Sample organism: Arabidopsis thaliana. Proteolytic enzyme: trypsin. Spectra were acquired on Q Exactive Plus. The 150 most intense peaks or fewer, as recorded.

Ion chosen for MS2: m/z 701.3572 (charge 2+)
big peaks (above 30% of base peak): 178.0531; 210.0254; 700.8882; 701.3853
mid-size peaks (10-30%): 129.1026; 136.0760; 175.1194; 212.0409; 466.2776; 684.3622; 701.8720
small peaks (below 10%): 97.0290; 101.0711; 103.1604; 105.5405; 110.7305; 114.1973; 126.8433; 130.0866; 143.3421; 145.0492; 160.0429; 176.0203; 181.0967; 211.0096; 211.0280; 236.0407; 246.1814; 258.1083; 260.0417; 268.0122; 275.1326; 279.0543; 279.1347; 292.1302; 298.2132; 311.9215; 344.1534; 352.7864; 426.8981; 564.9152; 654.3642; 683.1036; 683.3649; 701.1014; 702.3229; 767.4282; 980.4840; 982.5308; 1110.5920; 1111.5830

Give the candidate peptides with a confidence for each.
YQQSQISTPPPR (prob. 99%)

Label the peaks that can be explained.
101.0711 immonium Q | 136.0760 immonium Y | 175.1194 y1 | 292.1302 b2 | 466.2776 y4 | 654.3642 y6 | 982.5308 y9 | 1110.5920 y10

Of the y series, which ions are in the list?
y1, y4, y6, y9 and y10.

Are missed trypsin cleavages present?
Count: 0.

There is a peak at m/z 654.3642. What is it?
m/z 654.3642 is y6: the last 6 residues (STPPPR), charge 1+.